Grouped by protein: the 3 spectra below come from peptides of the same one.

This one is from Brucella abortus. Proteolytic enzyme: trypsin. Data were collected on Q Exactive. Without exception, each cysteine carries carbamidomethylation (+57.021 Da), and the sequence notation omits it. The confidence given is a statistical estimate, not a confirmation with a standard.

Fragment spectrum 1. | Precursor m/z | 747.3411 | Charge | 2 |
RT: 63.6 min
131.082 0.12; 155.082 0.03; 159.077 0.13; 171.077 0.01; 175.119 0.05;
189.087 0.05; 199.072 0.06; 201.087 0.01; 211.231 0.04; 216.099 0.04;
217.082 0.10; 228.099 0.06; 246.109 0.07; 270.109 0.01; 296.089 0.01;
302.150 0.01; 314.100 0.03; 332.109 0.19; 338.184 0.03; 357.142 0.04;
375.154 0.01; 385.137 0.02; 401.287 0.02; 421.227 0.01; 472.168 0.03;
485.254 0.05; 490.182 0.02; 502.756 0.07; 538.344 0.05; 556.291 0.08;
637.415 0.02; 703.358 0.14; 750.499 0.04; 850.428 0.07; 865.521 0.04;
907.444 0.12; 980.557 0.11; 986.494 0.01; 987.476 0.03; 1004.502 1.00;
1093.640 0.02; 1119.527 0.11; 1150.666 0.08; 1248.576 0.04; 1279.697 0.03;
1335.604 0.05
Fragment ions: y1 +R 175.119, y2 +Y 338.184, y3 +F 485.254, y4 +A 556.291, y5 +F 703.358, y6 +F 850.428, y7 +G 907.444, y8 +P 1004.502, y8++ 502.756, y9 +D 1119.527, y10 +E 1248.576, y11 +S 1335.604, b2 +SA 159.077, b3 +S 246.109, b4 +E 375.154, b5 +D 490.182, y8-NH3 987.476, b3-H2O 228.099, b4-H2O 357.142, b5-H2O 472.168, a2 131.082, PG internal 155.082, SE-CO internal 189.087, SE-H2O internal 199.072, SE internal 217.082, DPG internal 270.109, PGF internal 302.150, SED-H2O internal 314.100, SED internal 332.109
Leading candidate: SASEDPGFFAFYR
How sure: 0.99
Looks chimeric with: TNEGIDDLVHLIR (2+), giving b2 216.099, y3 401.287, y5 637.415, y6 750.499, y8 980.557, y9 1093.640, y10 1150.666, y11 1279.697

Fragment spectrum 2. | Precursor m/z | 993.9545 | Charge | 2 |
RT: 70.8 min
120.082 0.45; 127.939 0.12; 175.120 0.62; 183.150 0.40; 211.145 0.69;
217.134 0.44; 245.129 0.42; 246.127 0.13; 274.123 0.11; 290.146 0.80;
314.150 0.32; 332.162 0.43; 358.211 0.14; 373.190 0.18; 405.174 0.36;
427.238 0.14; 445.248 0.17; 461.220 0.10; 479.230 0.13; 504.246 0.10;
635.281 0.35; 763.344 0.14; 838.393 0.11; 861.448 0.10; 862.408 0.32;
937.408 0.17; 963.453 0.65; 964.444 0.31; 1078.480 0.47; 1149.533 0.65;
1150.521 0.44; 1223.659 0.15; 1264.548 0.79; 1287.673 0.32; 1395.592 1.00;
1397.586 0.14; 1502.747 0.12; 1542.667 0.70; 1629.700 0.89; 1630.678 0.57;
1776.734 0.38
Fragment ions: y1 +R 175.120, y2 +D 290.146, y3 +D 405.174, y4 +V 504.246, y5 +M 635.281, y6 +Q 763.344, y7 +V 862.408, y8 +T 963.453, y9 +D 1078.480, y10 +A 1149.533, y11 +D 1264.548, y12 +M 1395.592, y13 +F 1542.667, y14 +S 1629.700, y15 +F 1776.734, y16++ +P 937.408, b2 +LP 211.145, b3 +F 358.211, b4 +S 445.248, b7 +FMD 838.393, b4-H2O 427.238, a2 183.150, PF-CO internal 217.134, PF internal 245.129, PFS-H2O internal 314.150, PFS internal 332.162, PFSF internal 479.230, imm. F 120.082
Leading candidate: LPFSFMDADTVQMVDDR
How sure: 0.99

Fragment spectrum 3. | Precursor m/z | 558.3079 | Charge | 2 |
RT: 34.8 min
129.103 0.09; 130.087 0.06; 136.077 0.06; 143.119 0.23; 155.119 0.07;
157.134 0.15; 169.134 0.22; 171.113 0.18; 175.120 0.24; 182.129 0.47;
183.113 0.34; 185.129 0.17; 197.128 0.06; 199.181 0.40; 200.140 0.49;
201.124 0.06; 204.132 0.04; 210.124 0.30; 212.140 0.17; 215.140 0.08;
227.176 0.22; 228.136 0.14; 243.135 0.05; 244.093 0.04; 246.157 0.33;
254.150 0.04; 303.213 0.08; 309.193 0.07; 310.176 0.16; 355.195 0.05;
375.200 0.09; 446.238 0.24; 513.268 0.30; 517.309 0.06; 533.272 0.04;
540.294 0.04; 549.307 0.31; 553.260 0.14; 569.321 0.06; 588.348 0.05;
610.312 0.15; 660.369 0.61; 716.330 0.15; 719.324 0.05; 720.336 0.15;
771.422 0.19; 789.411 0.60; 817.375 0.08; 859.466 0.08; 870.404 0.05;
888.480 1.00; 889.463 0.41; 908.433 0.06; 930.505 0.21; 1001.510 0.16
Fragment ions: y1 +R 175.120, y2 +A 246.157, y3 +E 375.200, y4 +A 446.238, y6 +TL 660.369, y7 +E 789.411, y8 +V 888.480, b2 +QV 228.136, b2-H2O 210.124, b3-H2O 309.193, b3-NH3 310.176, a2 200.140, precursor-H2O++ 549.307, LA-CO internal 157.134, LA internal 185.129, TL-H2O internal 197.128, TL internal 215.140
Leading candidate: QVVETLAEAR
How sure: 0.99

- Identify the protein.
  Protein HflC (hflC, Q57CB2).

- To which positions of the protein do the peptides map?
  LPFSFMDADTVQMVDDR (54-70), QVVETLAEAR (218-227), SASEDPGFFAFYR (248-260).

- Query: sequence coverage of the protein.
  13% coverage, from 40 of 300 residues.